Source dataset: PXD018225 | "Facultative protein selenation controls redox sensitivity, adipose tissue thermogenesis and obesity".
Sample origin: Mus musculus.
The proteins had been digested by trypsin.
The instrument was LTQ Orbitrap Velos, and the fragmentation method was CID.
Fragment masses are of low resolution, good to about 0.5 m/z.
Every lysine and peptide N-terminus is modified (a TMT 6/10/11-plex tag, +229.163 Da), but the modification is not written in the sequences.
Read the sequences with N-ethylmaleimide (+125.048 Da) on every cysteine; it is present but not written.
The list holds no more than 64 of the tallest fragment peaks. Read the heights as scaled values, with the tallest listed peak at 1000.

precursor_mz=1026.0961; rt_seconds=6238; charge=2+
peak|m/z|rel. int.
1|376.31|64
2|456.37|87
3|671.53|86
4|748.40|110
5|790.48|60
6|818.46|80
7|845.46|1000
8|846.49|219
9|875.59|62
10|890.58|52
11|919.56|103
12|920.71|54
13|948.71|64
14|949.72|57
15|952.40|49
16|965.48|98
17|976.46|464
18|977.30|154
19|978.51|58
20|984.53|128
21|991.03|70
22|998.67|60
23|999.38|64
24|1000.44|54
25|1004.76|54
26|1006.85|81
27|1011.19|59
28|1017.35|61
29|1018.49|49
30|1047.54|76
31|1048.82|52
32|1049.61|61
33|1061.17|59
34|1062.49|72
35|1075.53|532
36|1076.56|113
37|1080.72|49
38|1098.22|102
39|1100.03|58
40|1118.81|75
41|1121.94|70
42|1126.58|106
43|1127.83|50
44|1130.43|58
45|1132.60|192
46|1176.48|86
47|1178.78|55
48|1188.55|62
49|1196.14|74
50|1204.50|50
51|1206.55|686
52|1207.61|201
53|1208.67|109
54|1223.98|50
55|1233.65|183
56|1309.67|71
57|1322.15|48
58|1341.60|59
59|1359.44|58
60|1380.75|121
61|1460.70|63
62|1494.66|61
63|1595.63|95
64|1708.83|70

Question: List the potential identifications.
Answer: ILTNFTGVMPPQFK
ID confidence: confident

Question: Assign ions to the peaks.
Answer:
m/z 376.31: y1
m/z 456.37: b2
m/z 671.53: b4
m/z 748.40: y4
m/z 790.48: a5
m/z 818.46: b5
m/z 845.46: y5
m/z 846.49: y5 13C
m/z 919.56: b6
m/z 920.71: b6 13C
m/z 976.46: y6
m/z 977.30: y6 13C
m/z 1047.54: a8
m/z 1075.53: y7
m/z 1076.56: y7 13C
m/z 1132.60: y8
m/z 1188.55: b9-H2O
m/z 1206.55: b9
m/z 1207.61: b9 13C
m/z 1233.65: y9
m/z 1380.75: y10
m/z 1494.66: y11
m/z 1595.63: y12
m/z 1708.83: y13

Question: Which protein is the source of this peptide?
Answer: CCR4-NOT transcription complex subunit 1 (Cnot1, Q6ZQ08), residues 2163 to 2176.

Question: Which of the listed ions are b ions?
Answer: b2, b4, b5, b6 and b9.